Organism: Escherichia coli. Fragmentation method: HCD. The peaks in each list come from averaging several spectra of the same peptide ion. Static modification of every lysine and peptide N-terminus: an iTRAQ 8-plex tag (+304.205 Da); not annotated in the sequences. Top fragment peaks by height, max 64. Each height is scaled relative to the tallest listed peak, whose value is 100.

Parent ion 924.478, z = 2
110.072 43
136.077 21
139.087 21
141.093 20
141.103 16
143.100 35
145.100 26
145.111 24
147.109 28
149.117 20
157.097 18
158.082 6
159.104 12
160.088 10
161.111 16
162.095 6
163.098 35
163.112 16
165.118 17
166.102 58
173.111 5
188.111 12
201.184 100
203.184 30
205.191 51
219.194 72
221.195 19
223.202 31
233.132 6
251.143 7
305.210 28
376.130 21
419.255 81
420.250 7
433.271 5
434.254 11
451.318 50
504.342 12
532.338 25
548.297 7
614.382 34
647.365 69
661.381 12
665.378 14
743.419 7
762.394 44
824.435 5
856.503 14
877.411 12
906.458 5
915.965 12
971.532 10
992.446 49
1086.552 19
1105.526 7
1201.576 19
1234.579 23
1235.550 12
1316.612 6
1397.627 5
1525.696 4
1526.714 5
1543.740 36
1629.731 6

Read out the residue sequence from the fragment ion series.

Taking the precursor at m/z 924.478 with its charge of 2+, we get a neutral mass of 1846.941 Da.

y-ion ladder, read starting at the C-terminus, from H2O plus a proton (19.018):
y1 451.318: +432.300 = K(+304.21)
y2 614.382: +163.064 = Y
y3 743.419: +129.037 = E
y4 856.503: +113.084 = L/I
y5 971.532: +115.029 = D
y6 1086.552: +115.020 = D
y7 1201.576: +115.024 = possibly D
y8 1316.612: +115.036 = D
Intact peptide (MH+) less the final y ion: 531.34 = a mass that would fit A + R, or L/I + N, or Q + V, after taking off the terminal +304.21

b ladder, starting at 1.007 for a proton, read from the N-terminus:
b1 419.255: +418.248 = N with the terminal +304.21
b2 532.338: +113.083 = L/I
b3 647.365: +115.027 = D
b4 762.394: +115.029 = possibly D
b5 877.411: +115.017 = D
b6 992.446: +115.035 = D
b7 1105.526: +113.080 = L/I
b8 1234.579: +129.053 = E
b9 1397.627: +163.048 = Y
Last b ion to whole peptide (MH+, less water): 432.31 = K(+304.21)

Combined: NLD<gap 115.029>DDLEYK. These steps give only the mass of each gap. Mass does not tell L from I, so L stands for either.

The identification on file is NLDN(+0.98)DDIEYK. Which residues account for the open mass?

The gap of 115.029 is N(+0.98), calculated 115.027.
Its calculated mass is 1846.941 Da, and the precursor gives 1846.941.

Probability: 99%
What each peak is: y1 = 451.318, y2 = 614.382, y3 = 743.419, y4 = 856.503, y5 = 971.532, y6 = 1086.552, y7 = 1201.576, y8 = 1316.612, b1 = 419.255, b2 = 532.338, b3 = 647.365, b4 = 762.394, b5 = 877.411, b6 = 992.446, b7 = 1105.526, b8 = 1234.579, b9 = 1397.627, a2 = 504.342, p-NH3++ = 915.965, imm Y = 136.077, whole tag = 305.210